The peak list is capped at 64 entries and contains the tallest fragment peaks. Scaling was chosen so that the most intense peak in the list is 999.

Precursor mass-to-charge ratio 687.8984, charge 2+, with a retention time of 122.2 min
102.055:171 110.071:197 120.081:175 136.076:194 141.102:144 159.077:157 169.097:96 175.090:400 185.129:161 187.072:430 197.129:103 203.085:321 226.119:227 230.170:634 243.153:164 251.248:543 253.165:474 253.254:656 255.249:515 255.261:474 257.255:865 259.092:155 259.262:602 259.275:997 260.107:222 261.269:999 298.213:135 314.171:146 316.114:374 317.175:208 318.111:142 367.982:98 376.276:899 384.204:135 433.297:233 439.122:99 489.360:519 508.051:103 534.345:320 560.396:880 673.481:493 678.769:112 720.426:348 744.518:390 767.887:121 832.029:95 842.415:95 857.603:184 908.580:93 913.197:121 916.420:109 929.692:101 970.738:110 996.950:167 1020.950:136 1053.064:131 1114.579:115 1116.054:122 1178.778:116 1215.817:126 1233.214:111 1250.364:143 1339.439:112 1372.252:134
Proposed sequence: AMGEELAIAIK[+229.1629]
Estimated probability: 0.99
Calculated mass: 1373.7791 Da | Precursor error: +2.3 ppm | Explained intensity: 33% | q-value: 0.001 | Taxon: Mytilus galloprovincialis
Peak identities:
102.055 immonium E
175.090 a2
203.085 b2
230.170 cleaved tag
260.107 b3
298.213 int. LAI
314.171 int. ELA
316.114 int. GEE
318.111 int. MGE
376.276 y1
489.360 y2
560.396 y3
673.481 y4
744.518 y5
857.603 y6

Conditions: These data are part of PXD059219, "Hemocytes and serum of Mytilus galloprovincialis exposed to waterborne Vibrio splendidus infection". Sample: Mytilus galloprovincialis. Cleaved with trypsin. Mass spectrometer: LTQ Orbitrap Elite.